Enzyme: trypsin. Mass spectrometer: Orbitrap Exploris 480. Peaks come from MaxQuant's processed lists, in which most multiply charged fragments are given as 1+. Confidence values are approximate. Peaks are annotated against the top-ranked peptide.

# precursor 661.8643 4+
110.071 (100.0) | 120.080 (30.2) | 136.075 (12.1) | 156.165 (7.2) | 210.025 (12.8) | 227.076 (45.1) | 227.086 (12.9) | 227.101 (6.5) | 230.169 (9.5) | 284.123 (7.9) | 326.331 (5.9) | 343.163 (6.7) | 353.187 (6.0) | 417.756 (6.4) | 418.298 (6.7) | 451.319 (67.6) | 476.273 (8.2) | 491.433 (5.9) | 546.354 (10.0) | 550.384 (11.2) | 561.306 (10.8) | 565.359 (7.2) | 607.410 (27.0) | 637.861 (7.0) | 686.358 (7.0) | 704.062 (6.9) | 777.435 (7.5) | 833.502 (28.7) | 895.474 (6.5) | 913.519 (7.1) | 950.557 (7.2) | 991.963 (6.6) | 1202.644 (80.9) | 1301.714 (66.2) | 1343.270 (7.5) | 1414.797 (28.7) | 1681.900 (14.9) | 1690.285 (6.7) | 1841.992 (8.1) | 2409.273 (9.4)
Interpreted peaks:
110.071 imm(H)
120.080 imm(F)
227.101 int PE
284.123 int PEG
418.298 b1+
451.319 y1+
546.354 b2+
550.384 y2+
607.410 y3+
833.502 y5+
950.557 b6+
1202.644 b8+
1301.714 b9+
1414.797 b10+
Assignment: [TMTpro]-LQLGFSHDVIHEMPEGVK[TMTpro]
Match confidence: 99%
Theoretical neutral mass: 2643.4340 Da
Bond coverage: 10 of 17
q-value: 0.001
Precursor neutral mass: 2643.428 Da
Stretches of unproven order: L3-S6, H7-D8, H11-M13, P14-E15